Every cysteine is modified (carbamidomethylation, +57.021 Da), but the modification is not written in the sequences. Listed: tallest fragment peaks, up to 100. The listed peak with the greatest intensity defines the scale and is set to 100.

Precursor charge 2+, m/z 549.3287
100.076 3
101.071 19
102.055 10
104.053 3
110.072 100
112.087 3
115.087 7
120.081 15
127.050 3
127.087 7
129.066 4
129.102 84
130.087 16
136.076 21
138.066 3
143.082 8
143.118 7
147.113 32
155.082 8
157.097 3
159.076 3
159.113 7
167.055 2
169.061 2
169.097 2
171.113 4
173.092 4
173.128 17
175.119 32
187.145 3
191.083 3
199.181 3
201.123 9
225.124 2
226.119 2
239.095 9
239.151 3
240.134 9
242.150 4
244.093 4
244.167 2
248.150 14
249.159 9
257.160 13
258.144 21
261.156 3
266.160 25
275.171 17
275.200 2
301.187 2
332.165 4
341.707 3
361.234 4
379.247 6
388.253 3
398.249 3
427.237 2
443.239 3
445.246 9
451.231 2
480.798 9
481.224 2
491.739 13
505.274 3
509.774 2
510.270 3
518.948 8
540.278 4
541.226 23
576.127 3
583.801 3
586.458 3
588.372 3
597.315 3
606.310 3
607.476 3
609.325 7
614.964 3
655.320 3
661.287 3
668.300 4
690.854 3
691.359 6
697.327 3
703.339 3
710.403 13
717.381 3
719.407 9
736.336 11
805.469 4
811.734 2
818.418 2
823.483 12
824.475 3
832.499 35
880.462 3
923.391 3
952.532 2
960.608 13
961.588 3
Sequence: HKLMSLIQK
ID confidence: probable
Formula: C49H88N14O12S
Theoretical neutral mass: 1096.6427 Da
Matched intensity: 53%
Observed mass: 1096.643 Da
Assignments:
ion	m/z
imm(Q)	101.071
imm(M)	104.053
imm(H)	110.072
y1-H2O	129.102
y1-NH3	130.087
y1	147.113
b2-H2O	248.150
y2-H2O	257.160
y2-NH3	258.144
b2	266.160
y2	275.171
LMS internal	332.165
b3-H2O	361.234
b3	379.247
y3	388.253
LMSL internal	445.246
y8^2	480.798
y5	588.372
b5	597.315
b6	710.403
y6	719.407
b7-H2O	805.469
b7	823.483
y7	832.499

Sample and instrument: Biological source: Homo sapiens. Conditions of this sample: strain: HEK293T; medium: DMEM with 10% fetal calf serum and 2 mM glutamine; method: Q Exactive, HCD, label-free. Proteins were proteolysed with trypsin. Note that fragmentation was by HCD.